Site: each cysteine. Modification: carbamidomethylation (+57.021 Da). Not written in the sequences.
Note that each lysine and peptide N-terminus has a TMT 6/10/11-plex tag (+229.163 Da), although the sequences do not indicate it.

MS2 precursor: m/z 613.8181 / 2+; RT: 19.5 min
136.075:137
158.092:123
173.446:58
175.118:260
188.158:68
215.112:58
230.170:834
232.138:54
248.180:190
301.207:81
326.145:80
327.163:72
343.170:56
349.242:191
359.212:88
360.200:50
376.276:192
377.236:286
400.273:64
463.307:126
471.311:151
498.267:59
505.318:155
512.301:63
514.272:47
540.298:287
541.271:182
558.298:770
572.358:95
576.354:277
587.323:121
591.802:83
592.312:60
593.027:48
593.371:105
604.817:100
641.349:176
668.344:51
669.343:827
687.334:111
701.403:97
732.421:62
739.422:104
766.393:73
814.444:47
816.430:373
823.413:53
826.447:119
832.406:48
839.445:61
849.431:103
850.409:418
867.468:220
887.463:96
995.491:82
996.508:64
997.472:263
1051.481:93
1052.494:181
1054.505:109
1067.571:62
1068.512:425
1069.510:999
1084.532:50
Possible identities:
1. FYEPTQGR: very likely
Precursor mass error: -6.3 ppm; Explained intensity: 48%; Cleavages seen: 7 of 7; Neutral mass: 1225.622 Da
Annotation: 136.075 = immonium Y; 158.092 = y1-NH3; 175.118 = y1; 215.112 = y2-NH3; 230.170 = intact tag; 232.138 = y2; 327.163 = internal-PTQ; 343.170 = y3-NH3; 349.242 = a1; 360.200 = y3; 377.236 = b1; 512.301 = a2; 540.298 = b2; 541.271 = y5-NH3; 558.298 = y5; 604.817 = p-H2O++; 641.349 = a3; 669.343 = b3; 687.334 = y6; 766.393 = b4; 849.431 = b5-H2O; 850.409 = y7; 995.491 = b6

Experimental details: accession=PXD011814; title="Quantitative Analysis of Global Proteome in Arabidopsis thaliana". Origin (species): Arabidopsis thaliana. Proteins were digested with trypsin. Instrument used: Q Exactive. Fragmentation used: HCD.